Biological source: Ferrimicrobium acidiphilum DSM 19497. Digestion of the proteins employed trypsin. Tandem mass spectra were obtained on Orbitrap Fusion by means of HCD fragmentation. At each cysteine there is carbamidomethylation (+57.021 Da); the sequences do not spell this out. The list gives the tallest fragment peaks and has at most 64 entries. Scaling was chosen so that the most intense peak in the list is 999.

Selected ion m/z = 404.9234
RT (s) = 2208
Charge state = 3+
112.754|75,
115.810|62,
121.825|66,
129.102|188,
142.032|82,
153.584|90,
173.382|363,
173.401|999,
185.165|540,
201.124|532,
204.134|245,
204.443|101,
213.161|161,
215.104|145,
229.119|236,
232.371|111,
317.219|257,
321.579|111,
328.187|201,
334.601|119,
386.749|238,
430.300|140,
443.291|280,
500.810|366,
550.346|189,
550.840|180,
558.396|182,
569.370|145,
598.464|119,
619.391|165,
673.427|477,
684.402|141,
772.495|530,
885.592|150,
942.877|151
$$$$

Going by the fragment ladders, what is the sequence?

The precursor sits at m/z 404.9234 with charge 3+, so the neutral mass is 1211.748 Da.

The y ions, taken from the C-terminus, build up from water plus a proton (19.018):
y2 204.134: +185.116 = a gap consistent with G + K
y3 317.219: +113.085 = L/I
y4 430.300: +113.081 = L/I
y5 558.396: +128.096 = K
y6 673.427: +115.031 = D
y7 772.495: +99.068 = V
y8 885.592: +113.097 = L/I
How far from the last y ion to MH+? 327.16 = a gap, left open

b ladder, starting at 1.007 for a proton, read from the N-terminus:
b2 213.161: +212.154 = a gap consistent with L/I + V
b3 328.187: +115.026 = D

What the steps support is <212.154>DLVDKLL<185.116>; they leave the rest open. L is written for L/I.

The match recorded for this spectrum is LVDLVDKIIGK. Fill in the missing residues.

212.154 Da is LV, whose residues add up to 212.152.
185.116 Da is GK, whose residues add up to 185.116.
The peptide's calculated mass is 1211.749 Da.

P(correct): 99%
Fragment ions: 185.165 a2, 201.124 internal-DL-CO, 772.495 y7, 673.427 y6, 500.810 y9^2, 443.291 y8^2, 317.219 y3, 204.134 y2, 386.749 y7^2, 229.119 internal-DL, 328.187 b3, 550.346 y10^2, 129.102 y1-H2O, 558.396 y5, 213.161 b2, 885.592 y8, 215.104 internal-VD, 430.300 y4